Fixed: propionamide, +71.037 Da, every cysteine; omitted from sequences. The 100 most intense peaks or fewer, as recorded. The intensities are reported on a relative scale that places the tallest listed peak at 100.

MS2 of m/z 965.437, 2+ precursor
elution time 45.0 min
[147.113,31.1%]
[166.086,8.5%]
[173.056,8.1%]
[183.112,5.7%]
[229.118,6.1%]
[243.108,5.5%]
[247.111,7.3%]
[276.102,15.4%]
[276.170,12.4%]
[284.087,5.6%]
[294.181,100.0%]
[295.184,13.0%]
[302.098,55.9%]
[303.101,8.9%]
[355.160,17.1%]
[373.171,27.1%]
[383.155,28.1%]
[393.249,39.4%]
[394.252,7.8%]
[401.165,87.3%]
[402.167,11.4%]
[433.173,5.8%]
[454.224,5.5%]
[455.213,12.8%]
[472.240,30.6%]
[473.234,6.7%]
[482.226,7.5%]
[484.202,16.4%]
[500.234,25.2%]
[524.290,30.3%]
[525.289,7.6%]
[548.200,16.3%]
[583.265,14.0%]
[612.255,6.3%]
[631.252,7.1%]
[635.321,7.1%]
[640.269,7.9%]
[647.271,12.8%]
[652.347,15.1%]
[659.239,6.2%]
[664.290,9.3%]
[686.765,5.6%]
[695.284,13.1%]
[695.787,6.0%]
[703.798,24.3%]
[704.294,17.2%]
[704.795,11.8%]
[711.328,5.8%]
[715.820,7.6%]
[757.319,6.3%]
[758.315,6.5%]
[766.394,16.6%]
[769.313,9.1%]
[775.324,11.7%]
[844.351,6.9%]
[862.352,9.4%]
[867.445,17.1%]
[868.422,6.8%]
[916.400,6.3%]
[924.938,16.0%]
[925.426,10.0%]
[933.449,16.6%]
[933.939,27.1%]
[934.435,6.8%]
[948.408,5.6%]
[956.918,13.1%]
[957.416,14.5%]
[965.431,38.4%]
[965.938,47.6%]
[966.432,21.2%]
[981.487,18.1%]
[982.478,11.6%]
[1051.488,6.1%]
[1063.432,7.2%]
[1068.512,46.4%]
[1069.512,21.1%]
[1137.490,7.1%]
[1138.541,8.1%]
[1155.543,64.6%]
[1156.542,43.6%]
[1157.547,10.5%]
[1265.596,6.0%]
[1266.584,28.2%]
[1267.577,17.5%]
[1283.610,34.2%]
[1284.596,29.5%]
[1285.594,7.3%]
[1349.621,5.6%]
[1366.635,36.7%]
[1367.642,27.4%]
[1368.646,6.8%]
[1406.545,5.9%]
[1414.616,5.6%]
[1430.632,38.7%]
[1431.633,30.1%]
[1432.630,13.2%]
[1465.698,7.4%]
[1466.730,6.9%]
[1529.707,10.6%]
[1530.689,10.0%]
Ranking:
1. VN(deam)GEVM(ox)QSSNTNQMVFK 0.98
PTMs: deamidation on N2 and oxidation on M6; Elemental formula: C79H128N22O30S2; Monoisotopic mass: 1928.8608 Da; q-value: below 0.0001; Organism: Bos taurus; Measured neutral mass: 1928.859 Da
Interpreted peaks: 294.181 y2; 401.165 b4; 1155.543 y10; 302.098 internal-N(deam)GE; 965.938 parent++ 13C; 1068.512 y9; 1156.542 y10 13C; 393.249 y3; 1430.632 y12; 965.431 parent++; 1366.635 y12-CH4SO; 1283.610 y11; 147.113 y1; 472.240 a5; 524.290 y4; 1431.633 y12 13C; 1266.584 y11-NH3; 383.155 b4-H2O; 1367.642 y12-CH4SO 13C; 373.171 a4; 500.234 b5; 966.432 parent++ 13C2; 1069.512 y9 13C; 981.487 y8; 1267.577 y11-NH3 13C; 867.445 y7; 766.394 y6; 276.102 internal-M(ox)Q; 652.347 y5; 957.416 parent-NH3++ 13C; 1432.630 y12 13C2; 956.918 parent-NH3++; 295.184 y2 13C; 647.271 b6; 276.170 y2-H2O; 775.324 b7; 402.167 b4 13C; 1529.707 y13; 1157.547 y10 13C2; 862.352 b8; 303.101 internal-N(deam)GE 13C; 173.056 internal-N(deam)G; 394.252 y3 13C; 525.289 y4 13C; 715.820 y12++; 482.226 b5-H2O; 247.111 internal-VM(ox); 1063.432 b10; 635.321 y5-NH3; 844.351 b8-H2O; 1368.646 y12-CH4SO 13C2; 757.319 b7-H2O; 229.118 internal-EV; 1051.488 y9-NH3; 1265.596 y11-H2O; 711.328 b7-CH4SO; 433.173 internal-GEVM(ox); 284.087 internal-N(deam)GE-H2O; 243.108 internal-NQ

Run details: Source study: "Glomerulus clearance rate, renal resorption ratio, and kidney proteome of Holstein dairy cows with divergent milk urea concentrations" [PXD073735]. Species: Bos taurus. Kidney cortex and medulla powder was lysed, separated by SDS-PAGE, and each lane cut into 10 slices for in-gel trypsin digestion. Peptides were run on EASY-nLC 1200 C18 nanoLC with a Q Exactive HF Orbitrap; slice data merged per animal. Conditions of this sample: strain: German Holstein; material: kidney cortex and medulla; medium: total mixed ration, 15% crude protein. The sample was digested using trypsin. Acquired on Q Exactive HF.